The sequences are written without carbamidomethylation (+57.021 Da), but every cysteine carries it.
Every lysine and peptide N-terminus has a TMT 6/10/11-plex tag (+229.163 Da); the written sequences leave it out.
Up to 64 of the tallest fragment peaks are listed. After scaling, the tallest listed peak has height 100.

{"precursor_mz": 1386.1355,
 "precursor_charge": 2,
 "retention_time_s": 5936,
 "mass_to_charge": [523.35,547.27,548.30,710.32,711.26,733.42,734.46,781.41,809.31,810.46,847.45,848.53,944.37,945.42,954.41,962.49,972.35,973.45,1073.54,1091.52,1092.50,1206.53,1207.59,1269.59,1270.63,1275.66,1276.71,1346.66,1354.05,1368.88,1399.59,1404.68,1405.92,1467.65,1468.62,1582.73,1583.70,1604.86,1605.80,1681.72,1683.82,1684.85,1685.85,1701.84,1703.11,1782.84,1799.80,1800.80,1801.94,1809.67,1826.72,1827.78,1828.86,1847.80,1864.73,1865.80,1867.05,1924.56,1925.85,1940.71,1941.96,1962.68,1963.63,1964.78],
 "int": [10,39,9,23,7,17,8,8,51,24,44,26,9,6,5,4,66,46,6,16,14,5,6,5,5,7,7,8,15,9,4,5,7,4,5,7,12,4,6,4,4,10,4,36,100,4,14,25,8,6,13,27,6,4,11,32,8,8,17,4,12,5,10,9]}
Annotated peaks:
* 523.35 = y2
* 547.27 = b3
* 548.30 = b3 isotope
* 710.32 = b4
* 711.26 = b4 isotope
* 733.42 = y4
* 734.46 = y4 isotope
* 781.41 = a5
* 809.31 = b5
* 810.46 = b5 isotope
* 847.45 = y5
* 848.53 = y5 isotope
* 944.37 = a6
* 954.41 = b6-H2O
* 962.49 = y6
* 972.35 = b6
* 973.45 = b6 isotope
* 1073.54 = y7-H2O
* 1091.52 = y7
* 1092.50 = y7 isotope
* 1206.53 = y8
* 1269.59 = b9
* 1270.63 = b9 isotope
* 1275.66 = y9-H3PO4
* 1404.68 = y10-H3PO4
* 1467.65 = b11-H3PO4
* 1582.73 = b12-H3PO4
* 1604.86 = y12-H3PO4
* 1701.84 = y13-H3PO4
* 1782.84 = y13-NH3
* 1799.80 = y13
* 1809.67 = b13
* 1826.72 = b14-H3PO4
* 1864.73 = y14-H3PO4
* 1940.71 = b15-H3PO4
Rank 1: DSDYVYPSLES(+79.97)DEDNPIFK
How sure: very likely
PTMs: phosphorylation on S11; Calculated mass: 2770.2668 Da; Precursor error: -3.7 ppm; Explained intensity: 60%; Organism: Homo sapiens; Measured neutral mass: 2770.256 Da

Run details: In terms of species, the sample is from Homo sapiens. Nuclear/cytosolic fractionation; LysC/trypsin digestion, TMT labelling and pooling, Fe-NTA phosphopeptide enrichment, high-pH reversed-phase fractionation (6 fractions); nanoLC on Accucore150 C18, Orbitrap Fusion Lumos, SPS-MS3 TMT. The sample: strain: HEK293T; material: cells; extract: phosphopeptide enrichment (Fe-NTA); fraction: 4. The proteins were cleaved with trypsin. Fragment spectra were generated by CID and measured on Orbitrap Fusion Lumos. Fragment masses are of low resolution, good to about 0.5 m/z.